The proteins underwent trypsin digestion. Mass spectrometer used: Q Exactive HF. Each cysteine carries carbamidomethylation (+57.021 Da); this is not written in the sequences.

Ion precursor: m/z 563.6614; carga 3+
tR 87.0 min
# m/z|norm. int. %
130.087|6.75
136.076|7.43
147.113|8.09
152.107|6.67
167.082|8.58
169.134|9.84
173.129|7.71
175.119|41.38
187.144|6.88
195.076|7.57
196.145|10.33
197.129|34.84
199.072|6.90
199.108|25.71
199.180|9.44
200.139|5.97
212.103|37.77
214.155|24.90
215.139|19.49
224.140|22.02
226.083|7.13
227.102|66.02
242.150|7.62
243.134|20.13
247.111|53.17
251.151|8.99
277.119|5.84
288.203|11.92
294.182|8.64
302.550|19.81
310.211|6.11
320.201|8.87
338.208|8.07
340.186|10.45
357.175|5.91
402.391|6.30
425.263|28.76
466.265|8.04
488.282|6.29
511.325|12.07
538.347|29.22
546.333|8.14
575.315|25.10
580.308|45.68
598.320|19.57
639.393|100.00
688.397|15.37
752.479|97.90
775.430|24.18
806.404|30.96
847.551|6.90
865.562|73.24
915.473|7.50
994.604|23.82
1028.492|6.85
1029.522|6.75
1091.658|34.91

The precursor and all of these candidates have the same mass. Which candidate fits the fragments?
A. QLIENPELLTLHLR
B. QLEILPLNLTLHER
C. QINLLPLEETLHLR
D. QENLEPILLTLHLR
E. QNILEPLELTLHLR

A, i.e. QLIENPELLTLHLR.

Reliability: near certain, 99%
Peak annotations: 175.119: y1; 187.144: LT-28 internal; 197.129: LT-18 internal; 199.108: PE-28 internal; 212.103: NP internal; 214.155: a2; 215.139: LT internal; 224.140: b2-18; 227.102: PE internal; 242.150: b2; 243.134: IE internal; 251.151: LH internal; 288.203: y2; 320.201: y5(2+); 338.208: b3-17; 340.186: PEL internal; 357.175: IEN internal; 425.263: y3; 466.265: b4-18; 538.347: y4; 546.333: y9(2+); 580.308: b5-18; 598.320: b5; 639.393: y5; 752.479: y6; 806.404: b7-18; 847.551: y7-18; 865.562: y7; 994.604: y8; 1091.658: y9
Probable co-eluting peptide: FGFSLSAIER [z=2] - 488.282: y4; 575.315: y5; 688.397: y6; 775.430: y7